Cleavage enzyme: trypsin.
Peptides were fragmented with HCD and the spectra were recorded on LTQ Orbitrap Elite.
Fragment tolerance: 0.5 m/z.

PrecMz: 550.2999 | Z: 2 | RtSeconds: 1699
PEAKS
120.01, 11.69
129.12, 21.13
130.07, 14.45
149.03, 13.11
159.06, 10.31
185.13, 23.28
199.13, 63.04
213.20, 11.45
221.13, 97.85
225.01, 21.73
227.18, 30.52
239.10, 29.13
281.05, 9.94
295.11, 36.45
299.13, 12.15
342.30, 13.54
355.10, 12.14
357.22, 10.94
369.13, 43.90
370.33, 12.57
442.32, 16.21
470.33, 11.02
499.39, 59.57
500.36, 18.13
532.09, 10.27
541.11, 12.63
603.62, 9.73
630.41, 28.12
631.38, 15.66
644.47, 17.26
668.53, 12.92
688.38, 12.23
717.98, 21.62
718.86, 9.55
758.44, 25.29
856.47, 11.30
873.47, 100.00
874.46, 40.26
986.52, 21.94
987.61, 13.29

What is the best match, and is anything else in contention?
ILDQMGPGLR
ID confidence: very strong

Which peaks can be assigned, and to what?
y4 442.32, y5 499.39, y6 630.41, y7 758.44, y8 873.47, y9 986.52, b2 227.18, b3 342.30, b4 470.33, y8-NH3 856.47, a2 199.13, y5 isotope 500.36, y8 isotope 874.46, y9 isotope 987.61

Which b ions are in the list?
b2, b3 and b4.